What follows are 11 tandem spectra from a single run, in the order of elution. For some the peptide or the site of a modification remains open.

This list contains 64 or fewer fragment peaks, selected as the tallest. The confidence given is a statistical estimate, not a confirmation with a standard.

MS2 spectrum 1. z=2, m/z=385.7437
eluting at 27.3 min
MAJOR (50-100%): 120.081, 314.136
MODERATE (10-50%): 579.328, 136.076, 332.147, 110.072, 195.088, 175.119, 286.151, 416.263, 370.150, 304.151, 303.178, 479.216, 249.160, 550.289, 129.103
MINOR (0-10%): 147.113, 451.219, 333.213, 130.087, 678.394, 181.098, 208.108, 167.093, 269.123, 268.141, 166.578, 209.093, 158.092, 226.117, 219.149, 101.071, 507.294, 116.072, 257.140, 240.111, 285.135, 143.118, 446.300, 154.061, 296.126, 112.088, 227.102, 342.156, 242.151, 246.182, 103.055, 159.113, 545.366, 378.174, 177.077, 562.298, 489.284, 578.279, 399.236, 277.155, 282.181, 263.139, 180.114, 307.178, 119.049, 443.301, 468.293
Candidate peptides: {"QPVISVK": "90%"}
Error: +4.0 ppm
Fragment matches: 147.11 is y1 | 246.18 is y2 | 333.21 is y3 | 446.30 is y4 | 545.37 is y5 | 226.12 is b2 | 129.10 is y1-H2O | 130.09 is y1-NH3 | 208.11 is b2-H2O | 209.09 is b2-NH3 | 307.18 is b3-H2O | 507.29 is b5-H2O | 101.07 is a1

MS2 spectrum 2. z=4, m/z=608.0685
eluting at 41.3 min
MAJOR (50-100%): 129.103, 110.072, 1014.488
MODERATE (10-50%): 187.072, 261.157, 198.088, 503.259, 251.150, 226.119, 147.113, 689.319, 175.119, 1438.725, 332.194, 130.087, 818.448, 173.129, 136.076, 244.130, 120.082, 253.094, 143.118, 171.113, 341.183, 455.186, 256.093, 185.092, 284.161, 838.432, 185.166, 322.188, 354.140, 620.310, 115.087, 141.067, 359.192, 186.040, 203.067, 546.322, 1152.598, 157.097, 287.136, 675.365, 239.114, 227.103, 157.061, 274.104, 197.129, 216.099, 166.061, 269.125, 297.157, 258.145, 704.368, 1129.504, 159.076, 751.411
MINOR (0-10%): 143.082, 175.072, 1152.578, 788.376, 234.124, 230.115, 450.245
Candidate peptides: {"LHAAGSTIIVVTHDPEVADQAER": "90%"}
Error: +4.2 ppm
Fragment matches: 175.12 is y1 | 503.26 is y4 | 689.32 is y6 | 1014.49 is y9 | 1129.50 is y10 | 251.15 is b2 | 322.19 is b3 | 450.25 is b5 | 751.41 is b8 | 287.14 is y2-NH3 | 620.31 is b7-H2O | 198.09 is int(AGS-H2O) | 216.10 is int(AGS) | 354.14 is int(THD) | 359.19 is int(GSTI) | 110.07 is imm(H)

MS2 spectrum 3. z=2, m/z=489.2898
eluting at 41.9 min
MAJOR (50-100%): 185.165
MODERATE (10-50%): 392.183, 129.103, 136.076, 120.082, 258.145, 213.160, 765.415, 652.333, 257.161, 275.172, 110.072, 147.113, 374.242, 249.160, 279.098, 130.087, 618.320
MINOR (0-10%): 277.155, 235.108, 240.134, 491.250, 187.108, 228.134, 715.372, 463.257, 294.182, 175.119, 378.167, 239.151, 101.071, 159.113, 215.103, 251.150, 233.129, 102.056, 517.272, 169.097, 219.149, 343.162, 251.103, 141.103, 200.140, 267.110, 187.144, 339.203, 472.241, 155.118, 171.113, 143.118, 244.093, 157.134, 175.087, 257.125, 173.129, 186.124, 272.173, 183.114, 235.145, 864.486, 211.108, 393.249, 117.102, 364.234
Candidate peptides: {"LVLYDVQK": "99%"}
Error: +5.8 ppm
Fragment matches: 147.11 is y1 | 275.17 is y2 | 374.24 is y3 | 652.33 is y5 | 765.42 is y6 | 864.49 is y7 | 213.16 is b2 | 129.10 is y1-H2O | 130.09 is y1-NH3 | 257.16 is y2-H2O | 258.15 is y2-NH3 | 472.24 is y4-NH3 | 185.17 is a2 | 187.11 is int(DV-CO) | 200.14 is int(VQ-CO) | 215.10 is int(DV) | 228.13 is int(VQ) | 249.16 is int(LY-CO) | 251.10 is int(YD-CO) | 277.16 is int(LY) | 279.10 is int(YD) | 343.16 is int(DVQ) | 378.17 is int(YDV) | 392.18 is int(LYD) | 491.25 is int(VLYD) | 101.07 is imm(Q) | 136.08 is imm(Y)

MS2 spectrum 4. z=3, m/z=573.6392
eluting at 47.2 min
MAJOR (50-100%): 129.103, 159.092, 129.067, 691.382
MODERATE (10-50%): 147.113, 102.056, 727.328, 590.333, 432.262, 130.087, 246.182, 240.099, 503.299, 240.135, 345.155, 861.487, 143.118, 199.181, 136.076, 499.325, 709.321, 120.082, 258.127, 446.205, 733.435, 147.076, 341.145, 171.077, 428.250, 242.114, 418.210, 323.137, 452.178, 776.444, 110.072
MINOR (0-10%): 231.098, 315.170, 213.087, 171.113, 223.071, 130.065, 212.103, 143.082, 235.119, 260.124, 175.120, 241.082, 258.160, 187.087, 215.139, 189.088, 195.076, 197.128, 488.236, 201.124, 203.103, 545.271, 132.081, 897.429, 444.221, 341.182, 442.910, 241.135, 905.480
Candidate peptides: {"EQTEKELGLTSAWVK": "99%"}
Error: +4.1 ppm
Fragment matches: 147.11 is y1 | 246.18 is y2 | 432.26 is y3 | 503.30 is y4 | 590.33 is y5 | 691.38 is y6 | 861.49 is y8 | 129.10 is y1-H2O | 130.09 is y1-NH3 | 240.10 is b2-H2O | 241.08 is b2-NH3 | 341.15 is b3-H2O | 727.33 is b6-H2O | 897.43 is b8-H2O | 102.06 is a1 | 143.12 is int(LG-CO) | 171.08 is int(TS-H2O) | 171.11 is int(LG) | 189.09 is int(TS) | 197.13 is int(LT-H2O) | 203.10 is int(TE-CO) | 213.09 is int(TE-H2O) | 215.14 is int(LT) | 231.10 is int(TE) | 242.11 is int(TSA-H2O) | 258.13 is int(AW) | 260.12 is int(TSA) | 345.16 is int(SAW) | 428.25 is int(KELG) | 446.21 is int(TSAW) | 488.24 is int(TEKE) | 159.09 is imm(W)

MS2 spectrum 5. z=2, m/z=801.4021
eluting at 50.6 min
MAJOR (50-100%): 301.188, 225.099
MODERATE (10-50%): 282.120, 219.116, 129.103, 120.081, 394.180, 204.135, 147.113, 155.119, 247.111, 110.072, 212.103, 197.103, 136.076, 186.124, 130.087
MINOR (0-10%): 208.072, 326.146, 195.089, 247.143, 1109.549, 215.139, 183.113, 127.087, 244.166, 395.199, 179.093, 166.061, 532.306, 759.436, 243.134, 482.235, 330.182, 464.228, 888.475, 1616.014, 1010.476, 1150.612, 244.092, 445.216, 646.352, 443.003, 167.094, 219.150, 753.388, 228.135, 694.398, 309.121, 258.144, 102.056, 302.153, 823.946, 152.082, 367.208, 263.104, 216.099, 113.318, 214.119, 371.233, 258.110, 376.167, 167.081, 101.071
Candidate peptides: {"M(ox)VFVVEQSENYIK": "99%"}
Error: +5.6 ppm
Fragment matches: 147.11 is y1 | 1010.48 is y8 | 1109.55 is y9 | 247.11 is b2 | 394.18 is b3 | 129.10 is y1-H2O | 130.09 is y1-NH3 | 183.11 is b2-CH4SO | 330.18 is b3-CH4SO | 376.17 is b3-H2O | 219.12 is a2 | 101.07 is imm(Q) | 102.06 is imm(E) | 120.08 is imm(F) | 136.08 is imm(Y)
Likely interfering peptide: LEPNNFEINTNLGK, 2+, precursor 801.91. Ions: 204.14 is y2 | 243.13 is b2 | 532.31 is y5 | 646.35 is y6 | 759.44 is y7 | 888.48 is y8

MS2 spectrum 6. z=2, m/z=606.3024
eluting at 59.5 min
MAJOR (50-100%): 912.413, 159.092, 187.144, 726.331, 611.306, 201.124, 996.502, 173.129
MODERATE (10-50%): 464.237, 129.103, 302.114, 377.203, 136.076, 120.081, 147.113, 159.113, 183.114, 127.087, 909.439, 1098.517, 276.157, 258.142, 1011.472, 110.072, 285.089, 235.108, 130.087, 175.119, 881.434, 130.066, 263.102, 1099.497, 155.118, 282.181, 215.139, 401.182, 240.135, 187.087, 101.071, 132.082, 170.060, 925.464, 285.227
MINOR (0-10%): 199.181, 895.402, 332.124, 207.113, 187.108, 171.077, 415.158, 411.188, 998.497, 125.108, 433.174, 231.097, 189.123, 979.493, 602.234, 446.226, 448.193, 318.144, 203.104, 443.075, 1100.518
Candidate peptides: {"LSVWDFSTEK": "99%"}
Error: +2.7 ppm
Fragment matches: 147.11 is y1 | 276.16 is y2 | 377.20 is y3 | 464.24 is y4 | 611.31 is y5 | 726.33 is y6 | 912.41 is y7 | 1011.47 is y8 | 1098.52 is y9 | 201.12 is b2 | 129.10 is y1-H2O | 130.09 is y1-NH3 | 258.14 is y2-H2O | 446.23 is y4-H2O | 448.19 is y7-NH3 2+ | 183.11 is b2-H2O | 282.18 is b3-H2O | 173.13 is a2 | 159.11 is int(SV-CO) | 187.11 is int(SV) | 203.10 is int(TE-CO) | 207.11 is int(FS-CO) | 231.10 is int(TE) | 235.11 is int(FS) | 263.10 is int(DF) | 302.11 is int(WD) | 401.18 is int(VWD) | 120.08 is imm(F) | 159.09 is imm(W)

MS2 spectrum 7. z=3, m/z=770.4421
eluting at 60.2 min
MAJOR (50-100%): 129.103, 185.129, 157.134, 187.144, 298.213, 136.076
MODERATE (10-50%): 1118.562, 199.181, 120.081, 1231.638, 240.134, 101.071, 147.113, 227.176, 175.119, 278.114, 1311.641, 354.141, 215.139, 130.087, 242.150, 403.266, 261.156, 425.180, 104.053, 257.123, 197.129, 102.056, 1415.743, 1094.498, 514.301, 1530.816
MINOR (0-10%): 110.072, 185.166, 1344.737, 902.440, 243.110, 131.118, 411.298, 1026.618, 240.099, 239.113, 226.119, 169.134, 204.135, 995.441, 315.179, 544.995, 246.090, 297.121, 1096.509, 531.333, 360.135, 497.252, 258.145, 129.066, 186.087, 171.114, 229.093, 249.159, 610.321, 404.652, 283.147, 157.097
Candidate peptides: {"ALILLQQNAILSEEELQGAKK": "90%"}
Error: +1.8 ppm
Fragment matches: 147.11 is y1 | 403.27 is y4 | 1118.56 is y10 | 1344.74 is y12 | 185.13 is b2 | 298.21 is b3 | 411.30 is b4 | 129.10 is y1-H2O | 130.09 is y1-NH3 | 514.30 is y5-NH3 | 157.13 is a2 | 257.12 is int(QGA) | 101.07 is imm(Q) | 102.06 is imm(E)

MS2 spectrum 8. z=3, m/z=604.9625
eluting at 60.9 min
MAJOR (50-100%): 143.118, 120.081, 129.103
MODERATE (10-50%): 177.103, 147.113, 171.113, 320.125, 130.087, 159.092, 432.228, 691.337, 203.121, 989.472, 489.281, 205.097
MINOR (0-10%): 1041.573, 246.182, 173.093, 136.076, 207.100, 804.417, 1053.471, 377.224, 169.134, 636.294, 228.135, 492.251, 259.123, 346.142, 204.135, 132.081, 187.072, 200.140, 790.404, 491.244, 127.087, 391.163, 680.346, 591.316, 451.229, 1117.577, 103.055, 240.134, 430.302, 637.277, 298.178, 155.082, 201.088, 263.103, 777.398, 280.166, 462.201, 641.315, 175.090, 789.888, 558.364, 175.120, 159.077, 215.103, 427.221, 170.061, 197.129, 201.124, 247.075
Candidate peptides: {"GIGFDAAKM(ox)EWVDMVK": "99%"}
Error: +3.9 ppm
Fragment matches: 147.11 is y1 | 246.18 is y2 | 377.22 is y3 | 492.25 is y4 | 591.32 is y5 | 777.40 is y6 | 1053.47 is y8 | 171.11 is b2 | 228.14 is b3 | 129.10 is y1-H2O | 130.09 is y1-NH3 | 1117.58 is y9-CH4SO | 143.12 is a2 | 200.14 is a3 | 159.08 is int(DA-CO) | 177.10 is int(GF-CO) | 187.07 is int(DA) | 205.10 is int(GF) | 215.10 is int(VD) | 247.08 is int(DM) | 263.10 is int(FD) | 320.13 is int(GFD) | 346.14 is int(VDM) | 391.16 is int(GFDA) | 120.08 is imm(F) | 159.09 is imm(W)

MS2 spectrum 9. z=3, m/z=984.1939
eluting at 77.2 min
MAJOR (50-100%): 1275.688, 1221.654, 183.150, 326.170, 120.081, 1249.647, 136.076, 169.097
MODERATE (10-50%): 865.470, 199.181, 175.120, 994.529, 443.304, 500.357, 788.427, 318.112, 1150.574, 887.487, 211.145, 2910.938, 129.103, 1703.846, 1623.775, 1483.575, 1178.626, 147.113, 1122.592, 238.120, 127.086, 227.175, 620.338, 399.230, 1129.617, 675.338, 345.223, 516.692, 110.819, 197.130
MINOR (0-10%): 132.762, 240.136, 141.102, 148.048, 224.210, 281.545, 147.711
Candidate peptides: {"LTEVFREAGFVPIDTPALEYSDVLLR": "90%"}
Error: +3.8 ppm
Fragment matches: 175.12 is y1 | 500.36 is y4 | 865.47 is y7 | 994.53 is y8 | 1178.63 is y10 | 1275.69 is y11 | 1150.57 is b10 | 1249.65 is b11 | 197.13 is b2-H2O | 326.17 is b3-H2O | 1122.59 is a10 | 1221.65 is a11 | 141.10 is int(PA-CO) | 169.10 is int(PA) | 183.15 is int(PI-CO) | 199.18 is int(LL-CO) | 211.15 is int(PI) | 227.18 is int(LL) | 120.08 is imm(F) | 136.08 is imm(Y)

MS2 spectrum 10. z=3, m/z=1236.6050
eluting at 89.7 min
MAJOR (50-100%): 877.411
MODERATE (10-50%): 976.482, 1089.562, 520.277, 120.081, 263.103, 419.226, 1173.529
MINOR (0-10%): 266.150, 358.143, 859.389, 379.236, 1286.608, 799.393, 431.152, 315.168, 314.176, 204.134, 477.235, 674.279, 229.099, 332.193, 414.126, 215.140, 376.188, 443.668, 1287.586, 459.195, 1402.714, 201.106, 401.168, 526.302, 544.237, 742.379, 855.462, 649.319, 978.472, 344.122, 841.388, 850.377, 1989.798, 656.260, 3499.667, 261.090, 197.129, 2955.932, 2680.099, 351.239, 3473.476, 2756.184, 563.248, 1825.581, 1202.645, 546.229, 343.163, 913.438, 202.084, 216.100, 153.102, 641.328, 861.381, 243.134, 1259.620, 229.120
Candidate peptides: {"FDLTPPALFTGDNMEISNNDIEALIVPMETSQGK": "90%"}
Error: +5.0 ppm
Fragment matches: 204.13 is y2 | 332.19 is y3 | 419.23 is y4 | 520.28 is y5 | 649.32 is y6 | 877.41 is y8 | 976.48 is y9 | 1089.56 is y10 | 1202.65 is y11 | 263.10 is b2 | 376.19 is b3 | 477.24 is b4 | 742.38 is b7 | 855.46 is b8 | 315.17 is y3-NH3 | 197.13 is int(VP) | 201.11 is int(PM-CO) | 202.08 is int(SN) | 215.14 is int(LT) | 216.10 is int(SQ) | 229.10 is int(PM) | 229.12 is int(DL) | 243.13 is int(EI) | 261.09 is int(ME) | 266.15 is int(PPA) | 343.16 is int(NDI) | 344.12 is int(NND) | 358.14 is int(PME) | 379.24 is int(PPAL) | 431.15 is int(SNND) | 459.20 is int(PMET) | 526.30 is int(PPALF) | 674.28 is int(PMETSQ) | 120.08 is imm(F)

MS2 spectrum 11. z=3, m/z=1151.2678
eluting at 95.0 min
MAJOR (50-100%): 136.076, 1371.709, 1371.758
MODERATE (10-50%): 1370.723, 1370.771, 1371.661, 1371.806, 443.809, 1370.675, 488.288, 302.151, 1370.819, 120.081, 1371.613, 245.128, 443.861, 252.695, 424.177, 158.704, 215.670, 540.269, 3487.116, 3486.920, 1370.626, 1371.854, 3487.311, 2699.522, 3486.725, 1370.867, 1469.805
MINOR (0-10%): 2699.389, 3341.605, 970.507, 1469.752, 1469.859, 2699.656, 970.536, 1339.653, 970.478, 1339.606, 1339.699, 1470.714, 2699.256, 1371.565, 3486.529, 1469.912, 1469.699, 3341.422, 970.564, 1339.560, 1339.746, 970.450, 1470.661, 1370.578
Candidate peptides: {"AIGVFPYYAPEEIAYAAGVVPFGVWGGVGPIER": "60%", "another sequence or form": "40%"}
Fragment matches: 970.51 is y9 | 1370.72 is y13 | 1469.81 is y14 | 488.29 is b5 | 302.15 is int(PFG) | 540.27 is int(PEEIA) | 120.08 is imm(F) | 136.08 is imm(Y)

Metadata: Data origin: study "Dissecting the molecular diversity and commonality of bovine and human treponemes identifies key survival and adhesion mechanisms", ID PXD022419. Proteolysis: trypsin. Acquisition was done on Q Exactive.